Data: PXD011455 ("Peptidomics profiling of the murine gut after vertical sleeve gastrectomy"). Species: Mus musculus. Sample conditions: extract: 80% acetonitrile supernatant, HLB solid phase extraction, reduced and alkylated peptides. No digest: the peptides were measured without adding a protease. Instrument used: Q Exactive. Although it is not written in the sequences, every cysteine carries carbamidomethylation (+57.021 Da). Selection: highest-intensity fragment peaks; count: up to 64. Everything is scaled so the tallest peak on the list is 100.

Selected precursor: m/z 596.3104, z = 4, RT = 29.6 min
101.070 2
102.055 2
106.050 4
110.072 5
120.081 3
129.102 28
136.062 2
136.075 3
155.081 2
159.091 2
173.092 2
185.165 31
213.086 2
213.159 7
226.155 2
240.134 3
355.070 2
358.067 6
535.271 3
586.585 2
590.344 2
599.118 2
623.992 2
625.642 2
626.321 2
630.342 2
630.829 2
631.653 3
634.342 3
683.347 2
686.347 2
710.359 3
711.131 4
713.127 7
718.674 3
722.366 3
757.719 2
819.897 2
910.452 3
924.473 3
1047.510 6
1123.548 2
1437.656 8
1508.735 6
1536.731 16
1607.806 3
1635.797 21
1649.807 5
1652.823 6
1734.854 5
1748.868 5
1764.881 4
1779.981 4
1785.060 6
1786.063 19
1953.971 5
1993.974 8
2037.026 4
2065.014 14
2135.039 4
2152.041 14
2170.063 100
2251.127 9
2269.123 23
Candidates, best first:
* LVSEARKNSHHFENVVKETAS, strong
Modified residues: none
Theoretical neutral mass: 2381.2088 Da
Precursor mass error: +1.6 ppm
Bond coverage: 8 of 20
Measured neutral mass: 2381.212 Da
Order not fixed by the main ion series: S3-E4, A5-H11, F12-N14, K17-A20
Ion assignments: immonium E = 102.055, y1 = 106.050, immonium H = 110.072, immonium F = 120.081, internal TA-H2O = 155.081, internal TA = 173.092, a2 = 185.165, b2 = 213.159, y5 = 535.271, b11++ = 630.342, y6 = 634.342, b16++ = 924.473, y10 = 1123.548, b14 = 1649.807, b15 = 1748.868, y17 = 1953.971, y18-H2O = 2065.014, y19-H2O = 2152.041, y19 = 2170.063, y20-H2O = 2251.127, y20 = 2269.123